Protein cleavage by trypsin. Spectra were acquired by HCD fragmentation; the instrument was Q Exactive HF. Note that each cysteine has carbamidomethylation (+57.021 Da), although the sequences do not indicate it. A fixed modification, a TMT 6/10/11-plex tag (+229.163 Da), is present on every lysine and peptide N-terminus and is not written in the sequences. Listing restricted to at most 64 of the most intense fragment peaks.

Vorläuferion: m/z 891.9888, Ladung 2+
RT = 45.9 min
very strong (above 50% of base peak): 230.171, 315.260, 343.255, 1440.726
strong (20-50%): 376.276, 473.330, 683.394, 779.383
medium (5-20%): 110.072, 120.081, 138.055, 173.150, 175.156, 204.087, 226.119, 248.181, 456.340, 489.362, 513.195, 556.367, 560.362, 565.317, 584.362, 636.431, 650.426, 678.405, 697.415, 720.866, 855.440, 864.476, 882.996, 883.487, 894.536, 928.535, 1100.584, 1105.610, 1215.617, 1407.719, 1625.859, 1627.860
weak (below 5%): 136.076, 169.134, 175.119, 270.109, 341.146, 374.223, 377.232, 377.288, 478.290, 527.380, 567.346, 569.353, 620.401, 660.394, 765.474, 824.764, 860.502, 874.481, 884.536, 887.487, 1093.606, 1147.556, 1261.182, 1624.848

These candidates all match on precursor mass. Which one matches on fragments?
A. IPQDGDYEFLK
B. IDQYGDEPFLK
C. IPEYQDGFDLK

Answer: A

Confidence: almost certain
Peak annotations: 376.28 (y1); 489.36 (y2); 636.43 (y3); 765.47 (y4); 928.54 (y5); 1100.58 (y7); 1215.62 (y8); 1440.73 (y10); 720.87 (y10^2); 343.26 (b1); 683.39 (b4); 855.44 (b6); 1147.56 (b8); 315.26 (a1); 226.12 (internal PQ); 341.15 (internal PQD); 513.20 (internal PQDGD); 120.08 (imm(F)); 136.08 (imm(Y)); 230.17 (tag ion)